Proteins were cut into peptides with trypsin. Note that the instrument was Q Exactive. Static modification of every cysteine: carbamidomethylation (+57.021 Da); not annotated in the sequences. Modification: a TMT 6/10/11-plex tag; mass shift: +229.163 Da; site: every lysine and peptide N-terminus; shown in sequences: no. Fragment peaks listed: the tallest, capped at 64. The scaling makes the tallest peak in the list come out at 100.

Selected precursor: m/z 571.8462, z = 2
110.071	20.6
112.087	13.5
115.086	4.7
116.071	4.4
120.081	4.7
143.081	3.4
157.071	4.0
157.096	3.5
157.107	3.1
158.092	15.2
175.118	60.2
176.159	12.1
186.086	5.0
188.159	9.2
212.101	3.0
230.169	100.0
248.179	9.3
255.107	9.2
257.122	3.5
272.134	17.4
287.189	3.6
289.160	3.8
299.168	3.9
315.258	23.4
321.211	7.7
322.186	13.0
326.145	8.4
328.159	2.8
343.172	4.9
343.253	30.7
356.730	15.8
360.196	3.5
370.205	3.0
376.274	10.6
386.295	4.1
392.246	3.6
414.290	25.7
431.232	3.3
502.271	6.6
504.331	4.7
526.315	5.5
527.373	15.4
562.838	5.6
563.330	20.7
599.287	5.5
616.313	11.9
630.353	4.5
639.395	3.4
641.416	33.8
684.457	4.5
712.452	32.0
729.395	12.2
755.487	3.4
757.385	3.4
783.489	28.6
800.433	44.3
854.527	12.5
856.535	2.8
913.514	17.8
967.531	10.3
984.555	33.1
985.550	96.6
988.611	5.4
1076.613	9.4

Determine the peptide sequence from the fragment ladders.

The precursor has m/z 571.8462 and charge 2+, which gives a neutral mass of 1141.678 Da.

The y ladder begins at 19.018 (water plus a proton) and is read from the C-terminus:
y1 175.118: +156.100 = R
y2 289.160: +114.042 = N
y3 360.196: +71.036 = A
y4 431.232: +71.036 = A
y5 502.271: +71.039 = A
y6 616.313: +114.042 = N
y7 729.395: +113.082 = L/I
y8 800.433: +71.038 = A
From the last y ion up to MH+: 342.25 = L/I with the terminal +229.16

The b ladder begins at 1.007 (a proton) and is read from the N-terminus:
b1 343.253: +342.246 = L/I with the terminal +229.16
b2 414.290: +71.037 = A
b3 527.373: +113.083 = L/I
b4 641.416: +114.043 = N
b5 712.452: +71.036 = A
b6 783.489: +71.037 = A
b7 854.527: +71.038 = A
Subtract the last b ion from the whole peptide (MH+, less water): 270.15 = a gap that fits N + R (order open)

Calculated mass 1141.677 Da; matched peptide LALNAAANR. The steps do not tell L from I, so the letters chosen there are not shown by the ladders.

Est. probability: 0.99
Peak annotations: 175.118 y1 | 289.160 y2 | 360.196 y3 | 431.232 y4 | 502.271 y5 | 616.313 y6 | 729.395 y7 | 800.433 y8 | 343.253 b1 | 414.290 b2 | 527.373 b3 | 641.416 b4 | 712.452 b5 | 783.489 b6 | 854.527 b7 | 157.107 y1-H2O | 158.092 y1-NH3 | 272.134 y2-NH3 | 343.172 y3-NH3 | 599.287 y6-NH3 | 315.258 a1 | 386.295 a2 | 684.457 a5 | 562.838 parent-H2O++ | 563.330 parent-NH3++ | 115.086 int AA-CO | 143.081 int AA | 186.086 int NA | 257.122 int NAA | 299.168 int ALN | 328.159 int NAAA | 370.205 int ALNA | 112.087 R-NH3 immonium | 230.169 cleaved tag